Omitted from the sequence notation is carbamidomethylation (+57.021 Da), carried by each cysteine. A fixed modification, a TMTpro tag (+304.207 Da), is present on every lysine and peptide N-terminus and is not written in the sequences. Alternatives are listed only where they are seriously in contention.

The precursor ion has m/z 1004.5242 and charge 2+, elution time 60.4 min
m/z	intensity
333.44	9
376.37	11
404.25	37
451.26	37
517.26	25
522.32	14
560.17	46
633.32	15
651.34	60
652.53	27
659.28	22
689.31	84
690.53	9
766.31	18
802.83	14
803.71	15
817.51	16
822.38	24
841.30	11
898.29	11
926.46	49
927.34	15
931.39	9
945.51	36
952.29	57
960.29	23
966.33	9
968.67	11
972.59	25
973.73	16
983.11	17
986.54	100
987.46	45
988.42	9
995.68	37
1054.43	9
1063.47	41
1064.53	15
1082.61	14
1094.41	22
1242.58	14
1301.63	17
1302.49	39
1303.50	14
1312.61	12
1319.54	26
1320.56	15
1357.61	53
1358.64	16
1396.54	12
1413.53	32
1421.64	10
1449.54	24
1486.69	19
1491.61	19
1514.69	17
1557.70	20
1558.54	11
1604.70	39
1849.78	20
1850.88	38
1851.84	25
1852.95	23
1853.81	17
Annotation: 451.26 (y1); 522.32 (y2); 651.34 (y3); 766.31 (y4); 926.46 (y5); 1063.47 (y6); 1319.54 (y8); 1491.61 (y10); 1604.70 (y11); 802.83 (y11(2+)); 404.25 (b1); 517.26 (b2); 689.31 (b4); 817.51 (b5); 945.51 (b6); 1082.61 (b7); 1242.58 (b8); 1357.61 (b9); 1486.69 (b10); 1557.70 (b11); 633.32 (y3-H2O); 1301.63 (y8-H2O); 376.37 (a1); 995.68 (prec-H2O(2+)); 652.53 (y3 M+1); 927.34 (y5 M+1); 1320.56 (y8 M+1); 1358.64 (b9 M+1); 1558.54 (b11 M+1)
Candidates, best first:
#1 VLGDQQHCDEAK - 0.99
Elemental formula: C72[13C]14H140N20[15N]4O28S | Theoretical neutral mass: 2007.0341 Da | Precursor error: -0.1 ppm | Explained intensity: 50% | Backbone bonds with an ion: 10 of 11 | Protein match: Large ribosomal subunit protein uL1 (RPL10A, P62906) | Position in protein: 67-78 | Measured neutral mass: 2007.034 Da

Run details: The sample derives from Homo sapiens. Recorded for this sample: strain: HEK293; material: streptavidin pulldown of cell lysate; extract: biotinylated proteins (BASU proximity labelling, streptavidin enrichment); mixed conditions: ZIKV sfRNA-BoxB or control RNA motif, Zika virus or mock infection. The sample was digested using trypsin. Spectra were acquired by CID fragmentation; the instrument was Q Exactive HF. Low-resolution MS/MS; allow 0.5 m/z on fragment masses.